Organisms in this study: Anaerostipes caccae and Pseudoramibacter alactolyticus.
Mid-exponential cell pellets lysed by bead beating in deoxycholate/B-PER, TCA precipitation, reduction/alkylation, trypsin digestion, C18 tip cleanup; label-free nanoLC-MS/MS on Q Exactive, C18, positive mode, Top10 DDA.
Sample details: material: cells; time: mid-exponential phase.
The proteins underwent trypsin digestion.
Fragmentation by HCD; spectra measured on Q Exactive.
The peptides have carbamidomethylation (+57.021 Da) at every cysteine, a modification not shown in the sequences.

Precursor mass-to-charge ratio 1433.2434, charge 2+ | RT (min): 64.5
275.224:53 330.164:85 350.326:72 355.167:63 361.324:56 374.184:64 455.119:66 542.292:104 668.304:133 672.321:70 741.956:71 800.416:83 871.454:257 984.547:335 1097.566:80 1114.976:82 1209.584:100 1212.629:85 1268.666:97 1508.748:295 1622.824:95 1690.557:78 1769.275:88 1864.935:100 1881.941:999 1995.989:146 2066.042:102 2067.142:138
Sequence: TLDIGGDKALPYLGLETEENPFLGFR
Reliability: 0.90
Other possibilities: none close
Molecular formula: C131H201N31O41 | Calculated monoisotopic mass: 2864.4596 Da | Precursor error: +4.4 ppm | Intensity explained: 65% | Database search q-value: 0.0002 | Protein match: Phosphoenolpyruvate-protein phosphotransferase (ptsP, B0MJA7) | Location: 331-356 | Order not fixed by the main ion series: T1-D3, I4-D7, P11-L13, G14-E16, T17-R26
Fragment assignments: 330.164 [b3], 672.321 [b7], 800.416 [b8], 871.454 [b9], 984.547 [b10], 1097.566 [y19²⁺], 1209.584 [y10], 1268.666 [y23²⁺], 1508.748 [y13], 1864.935 [y16-NH3], 1881.941 [y16], 2066.042 [y18]